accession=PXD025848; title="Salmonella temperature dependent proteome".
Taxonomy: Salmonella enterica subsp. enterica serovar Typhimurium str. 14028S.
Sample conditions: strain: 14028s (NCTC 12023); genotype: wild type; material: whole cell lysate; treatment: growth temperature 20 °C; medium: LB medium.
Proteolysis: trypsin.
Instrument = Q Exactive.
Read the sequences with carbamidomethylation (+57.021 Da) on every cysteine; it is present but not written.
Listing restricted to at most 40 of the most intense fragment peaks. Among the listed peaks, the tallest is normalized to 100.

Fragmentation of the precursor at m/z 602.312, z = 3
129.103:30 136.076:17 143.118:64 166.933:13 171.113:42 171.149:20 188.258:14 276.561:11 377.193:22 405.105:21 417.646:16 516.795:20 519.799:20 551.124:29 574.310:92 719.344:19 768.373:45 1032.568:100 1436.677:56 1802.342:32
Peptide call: AVVVCDEPSTMELKVK (prob. 60%); else AVVVCDEPATM(+15.99)ELKVK (prob. 30%)
The evidence is split between these peptides.
Marked peaks, taking the likeliest candidate: 1032.57 y9, 516.80 y9^2, 1436.68 y12, 768.37 y13^2, 171.11 b2, 129.10 y1-H2O, 143.12 a2, 405.11 internal CDE